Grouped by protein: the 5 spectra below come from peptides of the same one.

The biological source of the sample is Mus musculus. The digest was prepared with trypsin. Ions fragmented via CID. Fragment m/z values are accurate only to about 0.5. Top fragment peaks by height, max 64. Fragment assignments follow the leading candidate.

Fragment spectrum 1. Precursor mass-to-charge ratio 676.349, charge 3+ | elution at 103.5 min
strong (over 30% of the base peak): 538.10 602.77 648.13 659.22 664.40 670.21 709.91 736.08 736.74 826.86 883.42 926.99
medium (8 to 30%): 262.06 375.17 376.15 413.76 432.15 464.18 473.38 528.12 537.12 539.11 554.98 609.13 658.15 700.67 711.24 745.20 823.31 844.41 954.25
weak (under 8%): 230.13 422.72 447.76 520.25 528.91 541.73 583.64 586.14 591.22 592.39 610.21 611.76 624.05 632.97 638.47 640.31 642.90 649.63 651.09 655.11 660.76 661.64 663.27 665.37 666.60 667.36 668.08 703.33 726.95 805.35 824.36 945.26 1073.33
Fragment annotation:
262.06  y2
375.17  y3
538.10  y4
609.13  y5
823.31  y7
954.25  y8
541.73  y9^2
432.15  b2
658.15  b4
844.41  b6
945.26  b7
473.38  b7^2
1073.33  b8
537.12  b8^2
602.77  b9^2
659.22  b10^2
709.91  b11^2
826.86  b13^2
883.42  b14^2
926.99  b15^2
591.22  y5-18
805.35  y7-18
528.12  b8-18^2
700.67  b11-18^2
745.20  b5 or b12^2
670.21  precursor-18^3
539.11  y4 isotope
610.21  y5 isotope
824.36  y7 isotope
Interpretation: (tmt)-DSPESVTQMLTAYLSR - 0.99

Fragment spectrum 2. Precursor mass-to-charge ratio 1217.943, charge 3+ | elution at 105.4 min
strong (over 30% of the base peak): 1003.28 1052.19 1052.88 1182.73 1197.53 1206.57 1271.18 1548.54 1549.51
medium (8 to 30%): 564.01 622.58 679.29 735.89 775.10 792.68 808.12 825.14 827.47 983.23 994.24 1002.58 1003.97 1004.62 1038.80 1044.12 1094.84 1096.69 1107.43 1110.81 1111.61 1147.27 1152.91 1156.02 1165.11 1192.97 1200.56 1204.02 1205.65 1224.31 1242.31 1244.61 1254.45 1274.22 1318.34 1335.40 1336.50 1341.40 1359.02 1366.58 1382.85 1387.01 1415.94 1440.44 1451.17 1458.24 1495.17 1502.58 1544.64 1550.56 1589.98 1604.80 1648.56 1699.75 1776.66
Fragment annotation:
564.01  y4
983.23  y8
1224.31  y10
1548.54  y13
1776.66  y15
808.12  b5
1107.43  b8
622.58  b9^2
679.29  b10^2
735.89  b11^2
792.68  b12^2
1003.28  b16^2
1052.88  b17^2
1165.11  b19^2
1271.18  b21^2
1335.40  b22^2
1544.64  b26^2
1156.02  b19-18^2
1205.65  b20-18^2
1549.51  y13 isotope
Interpretation: (tmt)-VFGC(cam)DLGEHLLNSGFEVPQVLQSC(cam)TAFIER - 0.99

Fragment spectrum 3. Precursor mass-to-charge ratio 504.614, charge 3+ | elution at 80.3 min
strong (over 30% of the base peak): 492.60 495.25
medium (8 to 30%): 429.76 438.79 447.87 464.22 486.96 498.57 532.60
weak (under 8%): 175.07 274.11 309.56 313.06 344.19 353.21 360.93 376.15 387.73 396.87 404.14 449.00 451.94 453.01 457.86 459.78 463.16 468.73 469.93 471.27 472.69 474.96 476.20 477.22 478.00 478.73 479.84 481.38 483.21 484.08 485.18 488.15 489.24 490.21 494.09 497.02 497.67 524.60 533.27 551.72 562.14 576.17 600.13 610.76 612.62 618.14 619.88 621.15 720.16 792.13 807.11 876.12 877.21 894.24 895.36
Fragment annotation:
175.07  y1
274.11  y2
360.93  y3
618.14  y6
621.15  b3
720.16  b4
894.24  b6
532.60  b8^2
576.17  b9^2
486.96  y5-18
438.79  b6-18^2
495.25  b7-18^2
447.87  y4 or b6^2
498.57  precursor-18^3
488.15  y5-18 isotope
895.36  b6 isotope
Interpretation: (tmt)-VEYVSSLGSSVR - 0.99

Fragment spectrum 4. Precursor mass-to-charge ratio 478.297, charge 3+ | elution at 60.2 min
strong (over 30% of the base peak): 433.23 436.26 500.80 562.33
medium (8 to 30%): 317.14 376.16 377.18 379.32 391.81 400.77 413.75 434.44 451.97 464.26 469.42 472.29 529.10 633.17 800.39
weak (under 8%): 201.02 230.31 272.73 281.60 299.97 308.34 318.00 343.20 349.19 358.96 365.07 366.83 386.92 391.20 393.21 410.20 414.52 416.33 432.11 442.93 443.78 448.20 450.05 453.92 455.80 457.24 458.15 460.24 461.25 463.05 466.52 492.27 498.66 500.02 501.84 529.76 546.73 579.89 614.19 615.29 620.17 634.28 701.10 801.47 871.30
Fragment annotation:
376.16  y1
433.23  y2
562.33  y3
281.60  y3^2
633.17  y4
317.14  y4^2
410.20  y6^2
800.39  b6
400.77  b6^2
436.26  b7^2
500.80  b8^2
529.10  b9^2
391.81  b6-18^2
472.29  precursor-18^3
634.28  y4 isotope
801.47  b6 isotope
Interpretation: (tmt)-TGLLSVAEGK(tmt) - 0.99

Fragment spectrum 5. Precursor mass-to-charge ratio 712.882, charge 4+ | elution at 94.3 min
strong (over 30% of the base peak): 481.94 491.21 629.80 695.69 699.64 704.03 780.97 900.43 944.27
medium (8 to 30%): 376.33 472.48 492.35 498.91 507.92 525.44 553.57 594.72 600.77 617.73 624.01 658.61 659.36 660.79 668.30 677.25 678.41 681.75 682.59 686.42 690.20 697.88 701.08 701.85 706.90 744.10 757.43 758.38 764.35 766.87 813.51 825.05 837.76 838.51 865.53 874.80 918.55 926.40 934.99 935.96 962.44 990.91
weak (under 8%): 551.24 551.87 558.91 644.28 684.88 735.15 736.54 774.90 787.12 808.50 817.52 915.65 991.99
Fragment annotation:
376.33  y1
491.21  y2
677.25  y3
764.35  y4
962.44  y6
481.94  y6^2
525.44  y7^2
766.87  y12^2
817.52  y13^2
644.28  b4
757.43  b5
915.65  b7
744.10  b13^2
900.43  b16^2
944.27  b17^2
699.64  b12-18^2
659.36  y3-18 or b11^2
492.35  y2 isotope
678.41  y3 isotope
Interpretation: (tmt)-VSEVIGTVSNTVAQNASPTSWDK(tmt) - 0.99

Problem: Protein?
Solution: Rho GTPase-activating protein 32 (Arhgap32, Q811P8).